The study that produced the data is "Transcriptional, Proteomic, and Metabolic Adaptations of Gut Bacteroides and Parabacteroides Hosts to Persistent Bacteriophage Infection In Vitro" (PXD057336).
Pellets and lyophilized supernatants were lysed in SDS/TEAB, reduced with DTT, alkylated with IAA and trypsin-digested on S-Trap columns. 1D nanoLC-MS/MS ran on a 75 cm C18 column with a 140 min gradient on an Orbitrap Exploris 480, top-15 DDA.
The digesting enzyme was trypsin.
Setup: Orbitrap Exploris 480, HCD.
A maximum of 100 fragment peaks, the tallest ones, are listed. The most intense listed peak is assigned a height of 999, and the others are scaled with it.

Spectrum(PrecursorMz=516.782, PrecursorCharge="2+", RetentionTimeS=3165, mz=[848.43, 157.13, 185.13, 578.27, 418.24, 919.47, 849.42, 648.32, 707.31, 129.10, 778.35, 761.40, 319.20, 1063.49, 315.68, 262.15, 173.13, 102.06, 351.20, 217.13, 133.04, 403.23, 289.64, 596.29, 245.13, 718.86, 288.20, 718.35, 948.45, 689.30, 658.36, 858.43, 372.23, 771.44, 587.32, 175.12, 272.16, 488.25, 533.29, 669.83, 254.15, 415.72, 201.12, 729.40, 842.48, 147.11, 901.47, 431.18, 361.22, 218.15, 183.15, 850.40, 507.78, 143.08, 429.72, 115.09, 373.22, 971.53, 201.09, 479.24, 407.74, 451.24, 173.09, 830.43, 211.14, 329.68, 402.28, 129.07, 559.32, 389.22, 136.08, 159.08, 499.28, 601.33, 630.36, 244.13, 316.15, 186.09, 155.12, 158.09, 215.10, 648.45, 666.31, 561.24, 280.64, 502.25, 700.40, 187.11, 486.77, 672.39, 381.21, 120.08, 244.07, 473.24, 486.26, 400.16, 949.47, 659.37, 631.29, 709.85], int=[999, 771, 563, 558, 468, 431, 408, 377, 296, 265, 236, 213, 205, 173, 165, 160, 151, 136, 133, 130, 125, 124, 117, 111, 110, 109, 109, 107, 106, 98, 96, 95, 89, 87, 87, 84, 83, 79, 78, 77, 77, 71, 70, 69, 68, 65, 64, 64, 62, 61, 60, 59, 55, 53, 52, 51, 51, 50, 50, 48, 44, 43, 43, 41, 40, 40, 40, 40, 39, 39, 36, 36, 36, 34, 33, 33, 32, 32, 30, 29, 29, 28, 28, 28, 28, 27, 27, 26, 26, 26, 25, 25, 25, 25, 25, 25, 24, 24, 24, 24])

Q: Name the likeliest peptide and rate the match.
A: LASLDDVTAK
Confidence: 0.99

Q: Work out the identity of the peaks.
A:
- y8, 848.43
- a2, 157.13
- b2, 185.13
- y9, 919.47
- y6, 648.32
- y1-H2O, 129.10
- y7, 761.40
- y3, 319.20
- b3, 272.16
- y5, 533.29
- b3-H2O, 254.15
- y2-NH3, 201.12
- y1, 147.11
- int SLDD, 431.18
- y2, 218.15
- prec-H2O^2+, 507.78
- y9-H2O^2+, 451.24
- y8-H2O, 830.43
- y6-NH3^2+, 316.15
- y7^2+, 381.21
- y6-NH3, 631.29
Probable co-eluting peptide: IPFKDVAAEC(cam)GVSR (3+), giving y1 175.12, b2 211.14, y2 262.15, y3 361.22, y4 418.24, y5 578.27, b5 601.33, b6 700.40, y6 707.31, b7 771.44, y7 778.35, b8 842.48, y9 948.45, y10 1063.49